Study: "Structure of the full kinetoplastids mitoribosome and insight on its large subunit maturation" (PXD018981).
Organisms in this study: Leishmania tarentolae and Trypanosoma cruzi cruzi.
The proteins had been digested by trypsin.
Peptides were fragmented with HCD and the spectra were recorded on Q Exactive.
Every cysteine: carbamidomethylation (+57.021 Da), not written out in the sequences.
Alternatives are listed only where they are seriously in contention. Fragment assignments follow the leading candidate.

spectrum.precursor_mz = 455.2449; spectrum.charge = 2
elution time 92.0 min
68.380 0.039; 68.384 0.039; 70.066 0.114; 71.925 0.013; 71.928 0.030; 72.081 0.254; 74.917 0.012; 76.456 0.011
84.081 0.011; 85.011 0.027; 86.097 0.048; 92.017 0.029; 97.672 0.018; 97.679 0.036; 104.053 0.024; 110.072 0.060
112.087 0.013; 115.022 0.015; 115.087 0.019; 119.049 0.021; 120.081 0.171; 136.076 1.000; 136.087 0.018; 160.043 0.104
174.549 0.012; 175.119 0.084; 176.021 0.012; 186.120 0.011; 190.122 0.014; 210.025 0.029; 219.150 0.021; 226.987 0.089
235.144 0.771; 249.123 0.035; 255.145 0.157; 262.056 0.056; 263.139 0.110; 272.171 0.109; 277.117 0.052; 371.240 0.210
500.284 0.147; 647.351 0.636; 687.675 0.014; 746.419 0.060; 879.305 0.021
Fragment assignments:
175.119: y1+
272.171: y2+
371.240: y3+
500.284: y4+
647.351: y5+
746.419: y6+
263.139: b2+
255.145: y2-NH3+
235.144: a2+
249.123: int(FE-CO)
277.117: int(FE)
70.066: imm P
72.081: imm V
112.087: imm R-NH3
120.081: imm F
136.076: imm Y
Proposed peptides:
* YVFEVPR (99%)
Calculated mass: 908.4756 Da
Precursor error: -0.4 ppm
Backbone bonds with an ion: 6 of 6
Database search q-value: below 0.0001
Protein match: Uncharacterized protein (LtaPh_1708400, A0A640KF08)
Protein positions: 420-426
Organism: Leishmania tarentolae
Neutral mass: 908.475 Da
Stretches of unproven order: none